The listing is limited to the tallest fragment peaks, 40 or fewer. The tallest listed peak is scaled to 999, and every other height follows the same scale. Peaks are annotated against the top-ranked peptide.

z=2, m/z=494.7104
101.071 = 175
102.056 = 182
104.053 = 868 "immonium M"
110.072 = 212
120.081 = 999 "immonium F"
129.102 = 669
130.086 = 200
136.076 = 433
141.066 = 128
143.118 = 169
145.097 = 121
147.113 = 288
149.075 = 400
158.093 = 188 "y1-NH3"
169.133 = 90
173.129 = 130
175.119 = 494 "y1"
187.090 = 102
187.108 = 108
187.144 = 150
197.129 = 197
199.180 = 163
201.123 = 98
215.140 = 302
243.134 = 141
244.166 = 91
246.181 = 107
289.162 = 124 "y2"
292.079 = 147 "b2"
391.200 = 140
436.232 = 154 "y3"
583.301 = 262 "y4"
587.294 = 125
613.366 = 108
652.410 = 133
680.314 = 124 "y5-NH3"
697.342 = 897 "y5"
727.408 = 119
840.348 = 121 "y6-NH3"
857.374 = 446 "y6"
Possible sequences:
- MC[Carbamidomethyl]NFFNR | almost certain
Mods: carbamidomethylation on C2 | Formula: C42H61N13O11S2 | Monoisotopic mass: 987.4055 Da | Precursor error: +0.8 ppm | Matched intensity: 48% | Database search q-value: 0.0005 | Protein: Paraflagellar rod protein (Tb03.5L5.480, Q580U4) | Observed mass: 987.406 Da | Residues the ladder does not order: none

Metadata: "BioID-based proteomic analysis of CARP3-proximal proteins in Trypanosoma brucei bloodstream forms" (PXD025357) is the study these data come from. Biological source: Trypanosoma brucei. The sample: material: cells; time: bloodstream form. Proteins were digested with trypsin. The instrument used was Q Exactive. The software merged each recognised isotope cluster into one peak at charge 1.